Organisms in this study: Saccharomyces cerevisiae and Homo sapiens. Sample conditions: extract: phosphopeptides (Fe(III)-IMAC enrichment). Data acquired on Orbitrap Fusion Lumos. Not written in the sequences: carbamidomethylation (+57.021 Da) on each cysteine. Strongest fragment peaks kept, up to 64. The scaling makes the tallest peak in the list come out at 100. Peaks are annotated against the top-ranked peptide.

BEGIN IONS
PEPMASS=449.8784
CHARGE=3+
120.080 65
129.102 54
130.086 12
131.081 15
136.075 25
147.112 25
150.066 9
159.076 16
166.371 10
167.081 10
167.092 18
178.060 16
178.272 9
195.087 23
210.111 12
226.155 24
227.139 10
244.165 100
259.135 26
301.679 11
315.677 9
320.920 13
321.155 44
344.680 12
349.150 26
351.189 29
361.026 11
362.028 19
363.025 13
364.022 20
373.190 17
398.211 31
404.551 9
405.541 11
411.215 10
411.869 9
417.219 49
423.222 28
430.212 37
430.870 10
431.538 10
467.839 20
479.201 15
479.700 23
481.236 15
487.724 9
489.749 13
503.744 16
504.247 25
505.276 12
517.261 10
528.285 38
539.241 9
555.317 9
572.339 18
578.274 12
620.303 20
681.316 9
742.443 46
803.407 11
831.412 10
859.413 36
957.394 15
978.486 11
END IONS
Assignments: 147.11: y1 +K, 244.17: y2 +P, 505.28: y4 +NF, 620.30: y5 +D, 430.87: y10+++, 195.09: b2 +GH, 351.19: b3 +R, 957.39: b8, 479.20: b8++, 129.10: y1-H2O, 130.09: y1-NH3, 226.16: y2-H2O, 227.14: y2-NH3, 528.29: y9-H3PO4++, 517.26: b5-H3PO4, 259.14: b5-H3PO4++, 315.68: b6-H3PO4++, 373.19: b7-H3PO4++, 859.41: b8-H3PO4, 430.21: b8-H3PO4++, 503.74: b9-H3PO4++, 167.09: a2, 417.22: parent-H3PO4+++, 120.08: imm(F)
Suggested sequence: GHRPS(ph)LDNFPK [0.99]
Elemental formula: C56H87N18O19P
Calculated mass: 1346.6132 Da
Precursor error: +0.1 ppm
Observed mass: 1346.613 Da